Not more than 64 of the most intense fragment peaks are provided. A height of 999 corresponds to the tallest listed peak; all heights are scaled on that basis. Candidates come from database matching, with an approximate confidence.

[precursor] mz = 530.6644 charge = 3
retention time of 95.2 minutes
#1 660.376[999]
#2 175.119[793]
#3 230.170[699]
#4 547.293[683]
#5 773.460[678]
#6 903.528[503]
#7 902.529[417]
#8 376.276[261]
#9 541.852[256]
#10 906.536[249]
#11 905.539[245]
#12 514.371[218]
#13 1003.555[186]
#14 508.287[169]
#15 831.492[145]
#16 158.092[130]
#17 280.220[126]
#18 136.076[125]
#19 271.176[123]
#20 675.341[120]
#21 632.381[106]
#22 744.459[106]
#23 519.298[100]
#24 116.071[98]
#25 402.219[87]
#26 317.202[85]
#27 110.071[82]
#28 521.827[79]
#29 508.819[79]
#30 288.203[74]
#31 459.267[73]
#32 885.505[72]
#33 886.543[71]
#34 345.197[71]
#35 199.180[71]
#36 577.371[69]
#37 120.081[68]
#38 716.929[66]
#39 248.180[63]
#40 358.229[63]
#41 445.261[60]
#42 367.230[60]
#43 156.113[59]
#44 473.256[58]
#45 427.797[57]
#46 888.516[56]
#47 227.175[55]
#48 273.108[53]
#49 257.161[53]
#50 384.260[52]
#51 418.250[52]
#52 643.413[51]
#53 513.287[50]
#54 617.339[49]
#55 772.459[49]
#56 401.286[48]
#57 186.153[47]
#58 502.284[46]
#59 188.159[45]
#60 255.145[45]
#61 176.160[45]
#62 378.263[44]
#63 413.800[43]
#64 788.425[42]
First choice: [TMT6plex]-K[TMT6plex]PAVIDAYVR [99%]
Modifications: a TMT 6/10/11-plex tag on the N-terminus and a TMT 6/10/11-plex tag on K1 | Precursor mass error: +0.4 ppm | Share of listed intensity explained: 26% | Backbone bonds with an ion: 6 of 9 | Precursor neutral mass: 1588.971 Da
Identified fragments:
ion	m/z
immonium Y	136.076
y1-NH3	158.092
y1	175.119
whole tag	230.170
y2-NH3	257.161
b3^2+	378.263
b4^2+	427.797
y9^2+	502.284
y4	508.287
b6^2+	541.852
b7^2+	577.371
y9	1003.555

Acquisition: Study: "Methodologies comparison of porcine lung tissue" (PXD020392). The specimen is from Sus scrofa domesticus. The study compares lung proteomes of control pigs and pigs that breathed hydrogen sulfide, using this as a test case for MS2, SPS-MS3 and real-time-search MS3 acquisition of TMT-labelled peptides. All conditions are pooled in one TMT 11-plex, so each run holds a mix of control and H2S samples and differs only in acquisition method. The sample: material: lung tissue; tmt mix: control and hydrogen sulfide inhalation lung samples; fraction: fraction 4. Cleavage enzyme: trypsin. The instrument in this experiment was Orbitrap Fusion Lumos; ions were fragmented by HCD.